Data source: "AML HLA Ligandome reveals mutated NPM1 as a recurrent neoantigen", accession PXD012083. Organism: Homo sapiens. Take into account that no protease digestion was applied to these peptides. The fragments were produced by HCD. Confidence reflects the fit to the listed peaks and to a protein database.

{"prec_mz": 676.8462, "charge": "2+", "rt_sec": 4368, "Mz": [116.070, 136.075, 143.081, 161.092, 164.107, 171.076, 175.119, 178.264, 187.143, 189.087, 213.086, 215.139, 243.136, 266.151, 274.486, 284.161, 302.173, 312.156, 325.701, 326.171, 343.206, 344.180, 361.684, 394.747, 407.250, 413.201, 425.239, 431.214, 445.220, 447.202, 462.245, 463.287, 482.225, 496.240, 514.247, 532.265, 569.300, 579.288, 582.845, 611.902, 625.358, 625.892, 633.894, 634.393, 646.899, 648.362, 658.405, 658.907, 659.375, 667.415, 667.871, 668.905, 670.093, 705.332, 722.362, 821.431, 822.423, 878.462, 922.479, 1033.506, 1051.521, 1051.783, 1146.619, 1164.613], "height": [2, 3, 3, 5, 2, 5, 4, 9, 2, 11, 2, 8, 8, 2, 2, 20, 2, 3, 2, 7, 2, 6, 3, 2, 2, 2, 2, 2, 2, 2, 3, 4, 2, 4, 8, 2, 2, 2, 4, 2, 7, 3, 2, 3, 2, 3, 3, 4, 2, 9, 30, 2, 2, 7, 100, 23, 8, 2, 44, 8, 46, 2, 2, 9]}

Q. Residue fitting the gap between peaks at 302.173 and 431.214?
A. A residue mass of 129.043, that of glutamate (E), matches the observed gap of 129.041.

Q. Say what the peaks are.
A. 722.362 = y(5), 1051.521 = y(8), 922.479 = y(7), 821.431 = y(6), 284.161 = b(3)-H2O, 189.087 = b(2), 1164.613 = y(9), 1033.506 = y(8)-H2O, 243.136 = internal IE, 215.139 = internal TI, 514.247 = b(5)-H2O, 705.332 = y(5)-NH3, 326.171 = internal TIE-H2O, 344.180 = internal TIE, 161.092 = a(2), 171.076 = b(2)-H2O, 175.119 = y(1), 462.245 = y(3), 361.684 = y(5)²⁺, 136.075 = imm. Y, 187.143 = internal TI-CO, 532.265 = b(5), 447.202 = internal PYW, 302.173 = b(3), 445.220 = y(3)-NH3, 431.214 = b(4), 413.201 = b(4)-H2O

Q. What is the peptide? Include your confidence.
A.
1. STIETVPYWTR [secure, 99%]